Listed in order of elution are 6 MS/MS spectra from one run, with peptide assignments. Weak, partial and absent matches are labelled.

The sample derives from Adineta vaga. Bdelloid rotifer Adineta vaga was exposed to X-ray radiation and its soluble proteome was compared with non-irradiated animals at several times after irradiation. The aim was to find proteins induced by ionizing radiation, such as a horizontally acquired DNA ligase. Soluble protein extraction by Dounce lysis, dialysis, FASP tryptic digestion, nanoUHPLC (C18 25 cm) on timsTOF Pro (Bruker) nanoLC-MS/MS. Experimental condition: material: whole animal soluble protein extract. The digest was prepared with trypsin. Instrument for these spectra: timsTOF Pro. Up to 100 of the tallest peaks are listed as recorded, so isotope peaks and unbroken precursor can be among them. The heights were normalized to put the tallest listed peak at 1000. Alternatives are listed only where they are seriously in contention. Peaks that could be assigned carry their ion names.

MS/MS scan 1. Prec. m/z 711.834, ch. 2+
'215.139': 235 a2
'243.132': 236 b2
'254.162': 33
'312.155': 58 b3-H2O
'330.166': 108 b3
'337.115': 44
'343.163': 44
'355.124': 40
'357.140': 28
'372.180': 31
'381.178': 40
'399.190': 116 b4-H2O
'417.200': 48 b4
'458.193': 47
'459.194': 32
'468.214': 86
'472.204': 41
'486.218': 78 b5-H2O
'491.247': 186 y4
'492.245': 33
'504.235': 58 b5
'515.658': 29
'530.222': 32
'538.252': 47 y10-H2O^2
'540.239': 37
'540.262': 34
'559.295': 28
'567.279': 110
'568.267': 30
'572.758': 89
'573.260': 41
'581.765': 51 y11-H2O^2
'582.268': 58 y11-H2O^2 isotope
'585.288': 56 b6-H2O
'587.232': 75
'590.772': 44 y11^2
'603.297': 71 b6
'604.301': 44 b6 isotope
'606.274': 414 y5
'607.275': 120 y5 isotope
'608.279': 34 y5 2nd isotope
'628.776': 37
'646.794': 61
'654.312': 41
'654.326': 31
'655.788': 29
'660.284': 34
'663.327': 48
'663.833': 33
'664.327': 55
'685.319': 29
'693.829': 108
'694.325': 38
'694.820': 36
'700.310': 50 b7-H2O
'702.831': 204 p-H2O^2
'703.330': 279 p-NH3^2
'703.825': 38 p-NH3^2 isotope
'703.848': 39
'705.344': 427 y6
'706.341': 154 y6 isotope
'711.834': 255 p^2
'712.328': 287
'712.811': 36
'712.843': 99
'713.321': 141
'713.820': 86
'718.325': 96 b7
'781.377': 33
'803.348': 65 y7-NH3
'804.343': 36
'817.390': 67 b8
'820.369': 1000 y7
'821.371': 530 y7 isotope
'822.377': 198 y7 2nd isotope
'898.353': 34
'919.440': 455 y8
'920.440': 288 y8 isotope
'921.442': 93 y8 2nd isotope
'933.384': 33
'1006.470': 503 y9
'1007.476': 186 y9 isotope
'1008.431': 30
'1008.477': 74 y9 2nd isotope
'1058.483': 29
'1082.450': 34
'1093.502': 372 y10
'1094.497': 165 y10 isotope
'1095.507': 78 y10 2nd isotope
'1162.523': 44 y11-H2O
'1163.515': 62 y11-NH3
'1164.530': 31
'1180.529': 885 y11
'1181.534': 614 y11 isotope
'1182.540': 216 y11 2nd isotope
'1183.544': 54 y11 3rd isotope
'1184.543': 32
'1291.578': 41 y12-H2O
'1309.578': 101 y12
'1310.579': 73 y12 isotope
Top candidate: LESSSVDVDNETK (75%)

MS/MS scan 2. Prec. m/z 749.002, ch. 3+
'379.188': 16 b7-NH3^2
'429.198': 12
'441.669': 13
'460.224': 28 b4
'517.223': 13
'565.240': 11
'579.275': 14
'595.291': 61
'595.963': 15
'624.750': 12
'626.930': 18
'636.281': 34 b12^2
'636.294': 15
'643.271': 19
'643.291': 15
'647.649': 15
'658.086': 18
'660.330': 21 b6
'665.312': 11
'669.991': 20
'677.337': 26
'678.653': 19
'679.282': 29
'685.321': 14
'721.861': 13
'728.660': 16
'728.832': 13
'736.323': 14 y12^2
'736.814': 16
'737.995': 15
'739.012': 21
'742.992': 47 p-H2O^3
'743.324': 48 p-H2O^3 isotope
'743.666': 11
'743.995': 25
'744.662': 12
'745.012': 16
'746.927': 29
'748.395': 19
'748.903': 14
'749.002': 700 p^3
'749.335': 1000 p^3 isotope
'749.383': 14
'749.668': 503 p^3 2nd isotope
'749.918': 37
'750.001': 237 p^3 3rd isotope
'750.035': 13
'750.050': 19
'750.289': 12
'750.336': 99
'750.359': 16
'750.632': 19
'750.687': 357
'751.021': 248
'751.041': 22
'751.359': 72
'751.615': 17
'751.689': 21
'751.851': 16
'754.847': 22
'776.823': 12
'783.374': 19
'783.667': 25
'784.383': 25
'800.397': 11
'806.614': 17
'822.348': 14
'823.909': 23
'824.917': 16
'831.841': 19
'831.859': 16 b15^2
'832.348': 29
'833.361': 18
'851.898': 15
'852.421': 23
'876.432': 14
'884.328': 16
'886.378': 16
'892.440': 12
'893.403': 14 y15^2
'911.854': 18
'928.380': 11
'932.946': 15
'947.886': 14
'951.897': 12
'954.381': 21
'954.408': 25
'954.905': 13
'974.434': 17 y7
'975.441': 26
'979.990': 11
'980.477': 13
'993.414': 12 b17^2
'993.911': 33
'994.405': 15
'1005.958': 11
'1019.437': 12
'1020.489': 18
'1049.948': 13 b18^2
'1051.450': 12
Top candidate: RTSDVTNTSGHDFEDYC(+57.02)LK (60%)

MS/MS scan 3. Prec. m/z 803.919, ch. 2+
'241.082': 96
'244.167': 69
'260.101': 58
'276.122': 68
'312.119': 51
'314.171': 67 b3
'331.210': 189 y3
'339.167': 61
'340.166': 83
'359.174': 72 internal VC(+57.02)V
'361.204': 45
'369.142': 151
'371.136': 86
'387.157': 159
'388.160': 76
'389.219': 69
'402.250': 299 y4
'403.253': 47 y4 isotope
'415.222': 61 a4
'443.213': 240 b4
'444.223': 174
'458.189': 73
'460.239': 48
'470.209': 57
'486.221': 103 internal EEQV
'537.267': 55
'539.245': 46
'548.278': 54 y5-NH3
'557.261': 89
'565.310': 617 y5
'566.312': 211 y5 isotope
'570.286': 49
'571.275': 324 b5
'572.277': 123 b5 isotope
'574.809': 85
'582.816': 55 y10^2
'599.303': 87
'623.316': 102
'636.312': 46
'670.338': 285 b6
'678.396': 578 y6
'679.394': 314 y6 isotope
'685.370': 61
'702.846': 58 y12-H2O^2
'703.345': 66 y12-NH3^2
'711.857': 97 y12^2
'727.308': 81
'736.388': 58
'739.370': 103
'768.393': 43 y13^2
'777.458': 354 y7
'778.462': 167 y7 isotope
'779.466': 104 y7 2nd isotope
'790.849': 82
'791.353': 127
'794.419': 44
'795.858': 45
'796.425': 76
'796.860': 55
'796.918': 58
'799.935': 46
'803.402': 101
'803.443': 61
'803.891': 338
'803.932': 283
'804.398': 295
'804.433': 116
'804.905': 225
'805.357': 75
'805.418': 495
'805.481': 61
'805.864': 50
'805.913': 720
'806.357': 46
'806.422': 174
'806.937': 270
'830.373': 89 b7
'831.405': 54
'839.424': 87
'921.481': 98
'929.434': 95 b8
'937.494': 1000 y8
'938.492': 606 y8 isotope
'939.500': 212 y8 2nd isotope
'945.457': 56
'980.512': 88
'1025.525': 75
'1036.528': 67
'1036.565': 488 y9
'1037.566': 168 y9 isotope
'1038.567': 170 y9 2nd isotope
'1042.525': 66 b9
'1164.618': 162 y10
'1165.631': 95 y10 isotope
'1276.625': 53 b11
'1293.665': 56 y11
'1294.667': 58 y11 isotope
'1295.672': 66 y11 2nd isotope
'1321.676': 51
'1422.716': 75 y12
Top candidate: AIEEQVC(+57.02)VIYAGVR (99%)
Theoretical neutral mass: 1605.8185 Da
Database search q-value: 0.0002
Specificity: one end was not made by the enzyme

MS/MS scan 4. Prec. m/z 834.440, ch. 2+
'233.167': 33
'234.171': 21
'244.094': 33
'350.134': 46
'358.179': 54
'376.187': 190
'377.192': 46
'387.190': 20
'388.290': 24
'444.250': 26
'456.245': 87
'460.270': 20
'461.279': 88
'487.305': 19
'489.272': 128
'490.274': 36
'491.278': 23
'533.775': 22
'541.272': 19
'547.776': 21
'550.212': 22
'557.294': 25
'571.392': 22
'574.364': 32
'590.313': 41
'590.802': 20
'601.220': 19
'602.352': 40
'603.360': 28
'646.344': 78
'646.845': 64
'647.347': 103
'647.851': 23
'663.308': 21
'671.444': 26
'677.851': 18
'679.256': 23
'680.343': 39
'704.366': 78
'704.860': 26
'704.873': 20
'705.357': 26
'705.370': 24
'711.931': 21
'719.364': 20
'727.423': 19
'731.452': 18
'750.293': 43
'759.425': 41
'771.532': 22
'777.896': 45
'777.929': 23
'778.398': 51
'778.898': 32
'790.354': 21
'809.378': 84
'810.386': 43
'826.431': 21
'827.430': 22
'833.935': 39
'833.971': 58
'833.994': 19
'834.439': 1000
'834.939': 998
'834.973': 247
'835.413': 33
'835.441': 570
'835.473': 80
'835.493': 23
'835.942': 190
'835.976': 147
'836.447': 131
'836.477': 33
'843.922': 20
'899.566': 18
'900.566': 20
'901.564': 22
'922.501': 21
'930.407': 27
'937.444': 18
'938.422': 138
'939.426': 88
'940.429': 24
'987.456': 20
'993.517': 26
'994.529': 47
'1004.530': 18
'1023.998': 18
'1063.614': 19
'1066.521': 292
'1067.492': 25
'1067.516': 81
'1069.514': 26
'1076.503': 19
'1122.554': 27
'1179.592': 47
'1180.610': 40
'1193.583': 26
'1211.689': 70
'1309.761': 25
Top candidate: unassigned

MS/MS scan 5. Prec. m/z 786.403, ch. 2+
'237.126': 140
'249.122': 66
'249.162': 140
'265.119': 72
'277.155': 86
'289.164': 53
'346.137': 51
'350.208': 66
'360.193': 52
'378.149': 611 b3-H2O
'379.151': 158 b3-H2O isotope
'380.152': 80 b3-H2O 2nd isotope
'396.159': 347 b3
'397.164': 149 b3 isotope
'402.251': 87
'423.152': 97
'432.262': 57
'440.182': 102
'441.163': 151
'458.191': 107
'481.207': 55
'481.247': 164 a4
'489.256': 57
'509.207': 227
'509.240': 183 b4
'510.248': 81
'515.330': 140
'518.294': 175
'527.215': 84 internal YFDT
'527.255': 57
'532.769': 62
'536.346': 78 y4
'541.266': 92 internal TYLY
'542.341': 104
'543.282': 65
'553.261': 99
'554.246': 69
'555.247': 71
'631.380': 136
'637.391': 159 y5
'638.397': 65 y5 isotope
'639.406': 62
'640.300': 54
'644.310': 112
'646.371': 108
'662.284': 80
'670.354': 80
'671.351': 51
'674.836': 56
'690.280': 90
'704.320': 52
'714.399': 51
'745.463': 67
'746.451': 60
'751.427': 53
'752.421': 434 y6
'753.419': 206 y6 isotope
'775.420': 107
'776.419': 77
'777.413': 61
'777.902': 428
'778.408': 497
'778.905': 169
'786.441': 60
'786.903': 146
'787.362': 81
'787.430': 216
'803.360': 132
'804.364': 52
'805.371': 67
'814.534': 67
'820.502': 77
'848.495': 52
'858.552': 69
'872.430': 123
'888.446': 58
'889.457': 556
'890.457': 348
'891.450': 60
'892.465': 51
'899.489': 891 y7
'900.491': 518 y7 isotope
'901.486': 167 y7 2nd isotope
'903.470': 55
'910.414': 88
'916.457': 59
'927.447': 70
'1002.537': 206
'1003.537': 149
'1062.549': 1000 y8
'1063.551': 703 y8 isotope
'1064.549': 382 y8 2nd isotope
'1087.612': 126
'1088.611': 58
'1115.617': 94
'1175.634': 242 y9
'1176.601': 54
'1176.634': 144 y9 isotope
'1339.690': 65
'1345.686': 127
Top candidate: MTYLYFDTYILK with an M+1 precursor (99%)
Theoretical neutral mass: 1569.7789 Da
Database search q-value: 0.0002

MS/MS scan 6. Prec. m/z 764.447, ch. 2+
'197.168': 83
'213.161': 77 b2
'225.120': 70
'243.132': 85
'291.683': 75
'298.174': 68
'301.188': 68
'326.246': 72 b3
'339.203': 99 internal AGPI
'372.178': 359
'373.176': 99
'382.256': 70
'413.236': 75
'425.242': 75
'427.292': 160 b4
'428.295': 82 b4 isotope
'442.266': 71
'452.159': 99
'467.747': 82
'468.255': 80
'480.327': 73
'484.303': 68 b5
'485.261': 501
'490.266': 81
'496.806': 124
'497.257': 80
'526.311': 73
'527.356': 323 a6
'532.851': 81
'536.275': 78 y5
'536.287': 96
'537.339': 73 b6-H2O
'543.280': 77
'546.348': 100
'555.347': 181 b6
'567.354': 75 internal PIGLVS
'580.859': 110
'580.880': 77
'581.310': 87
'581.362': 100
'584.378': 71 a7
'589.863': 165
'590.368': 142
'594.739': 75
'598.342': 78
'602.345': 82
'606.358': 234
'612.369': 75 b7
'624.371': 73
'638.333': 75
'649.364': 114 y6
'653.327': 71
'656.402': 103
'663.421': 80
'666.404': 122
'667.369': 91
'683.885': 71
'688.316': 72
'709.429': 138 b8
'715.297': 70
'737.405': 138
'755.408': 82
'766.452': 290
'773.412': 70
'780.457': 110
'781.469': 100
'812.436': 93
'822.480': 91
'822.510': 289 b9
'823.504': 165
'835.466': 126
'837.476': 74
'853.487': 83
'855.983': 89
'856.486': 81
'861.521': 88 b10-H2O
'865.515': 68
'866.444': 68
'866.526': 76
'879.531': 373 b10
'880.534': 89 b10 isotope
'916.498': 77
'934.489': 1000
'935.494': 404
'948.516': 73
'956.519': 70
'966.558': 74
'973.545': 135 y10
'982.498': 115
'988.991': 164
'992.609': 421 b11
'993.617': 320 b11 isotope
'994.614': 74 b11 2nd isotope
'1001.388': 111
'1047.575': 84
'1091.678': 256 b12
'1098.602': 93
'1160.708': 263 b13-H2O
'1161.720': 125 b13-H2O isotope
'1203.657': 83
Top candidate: VLITGAGPIGLVSM(+15.99)LA (99%)
Theoretical neutral mass: 1526.8742 Da
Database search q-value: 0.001
Specificity: one end was not made by the enzyme